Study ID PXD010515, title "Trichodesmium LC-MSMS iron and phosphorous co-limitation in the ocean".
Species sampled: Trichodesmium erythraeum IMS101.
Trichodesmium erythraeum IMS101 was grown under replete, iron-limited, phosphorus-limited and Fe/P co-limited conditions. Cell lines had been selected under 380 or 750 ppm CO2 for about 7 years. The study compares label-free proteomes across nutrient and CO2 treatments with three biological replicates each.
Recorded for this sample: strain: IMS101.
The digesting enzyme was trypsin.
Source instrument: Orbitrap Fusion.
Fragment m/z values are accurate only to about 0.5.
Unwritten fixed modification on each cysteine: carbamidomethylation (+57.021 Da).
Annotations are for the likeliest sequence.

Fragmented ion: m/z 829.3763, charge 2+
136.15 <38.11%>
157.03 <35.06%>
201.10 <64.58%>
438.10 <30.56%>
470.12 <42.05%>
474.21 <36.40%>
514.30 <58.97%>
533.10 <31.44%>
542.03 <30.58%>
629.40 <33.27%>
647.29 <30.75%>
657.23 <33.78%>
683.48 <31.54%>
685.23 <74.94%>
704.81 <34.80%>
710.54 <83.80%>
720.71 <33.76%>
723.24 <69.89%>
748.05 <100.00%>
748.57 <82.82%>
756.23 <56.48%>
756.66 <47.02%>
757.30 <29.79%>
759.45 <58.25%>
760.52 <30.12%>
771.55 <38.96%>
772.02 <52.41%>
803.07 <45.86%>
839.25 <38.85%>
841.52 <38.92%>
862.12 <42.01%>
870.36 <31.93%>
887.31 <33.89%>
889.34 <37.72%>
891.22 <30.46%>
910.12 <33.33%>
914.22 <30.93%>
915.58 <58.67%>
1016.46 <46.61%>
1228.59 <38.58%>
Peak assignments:
759.45 y6+
887.31 y7+
1016.46 y8+
1228.59 y10+
201.10 b2+
760.52 y6+ isotope
Call: AENDPDEQLQNWAK 90%
Elemental formula: C70H104N20O27; Calculated mass: 1656.7380 Da; Backbone bonds with an ion: 5 of 13; Observed mass: 1656.738 Da